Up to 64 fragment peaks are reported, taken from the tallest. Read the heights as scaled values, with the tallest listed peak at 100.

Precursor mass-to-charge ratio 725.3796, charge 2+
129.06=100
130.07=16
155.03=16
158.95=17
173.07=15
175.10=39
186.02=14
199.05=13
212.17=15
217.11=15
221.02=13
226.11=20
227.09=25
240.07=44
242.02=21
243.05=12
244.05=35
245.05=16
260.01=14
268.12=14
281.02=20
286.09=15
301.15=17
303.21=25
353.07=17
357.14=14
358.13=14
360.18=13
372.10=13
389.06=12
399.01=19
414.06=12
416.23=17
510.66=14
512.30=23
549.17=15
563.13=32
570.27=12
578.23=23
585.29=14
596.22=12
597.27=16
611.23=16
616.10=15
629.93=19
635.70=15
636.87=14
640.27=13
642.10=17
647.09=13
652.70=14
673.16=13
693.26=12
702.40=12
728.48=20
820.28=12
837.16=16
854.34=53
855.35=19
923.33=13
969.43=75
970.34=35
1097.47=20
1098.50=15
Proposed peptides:
* (-nh3)-QQLKDQYFIQR [more likely than not, 65%]
* (-nh3)-QQLKDQYFLQR [less likely, 35%]
I/L variants: identical fragment masses.
Fragment ions, taking the likeliest candidate: y1 = 175.10; a2 = 212.17; b2 = 240.07; y2-NH3 = 286.09; y2 = 303.21; b3 = 353.07; y3 = 416.23; y4 = 563.13; b5-H2O = 578.23; b5 = 596.22; y6 = 854.34; y6 iso1 = 855.35; y7 = 969.43; y7 iso1 = 970.34; y8 = 1097.47; y8 iso1 = 1098.50

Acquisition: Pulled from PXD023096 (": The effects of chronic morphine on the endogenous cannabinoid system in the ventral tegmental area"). Species of origin: Rattus norvegicus. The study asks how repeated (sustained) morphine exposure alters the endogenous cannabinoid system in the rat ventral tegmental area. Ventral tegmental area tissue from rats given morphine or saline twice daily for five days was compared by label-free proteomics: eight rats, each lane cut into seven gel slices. Experimental condition: strain: Sprague Dawley; material: ventral tegmental area tissue; extract: RIPA lysate, SDS-PAGE in-gel trypsin digest. The mass spectrometer was Orbitrap Fusion Lumos. Fragment masses are of low resolution, good to about 0.5 m/z.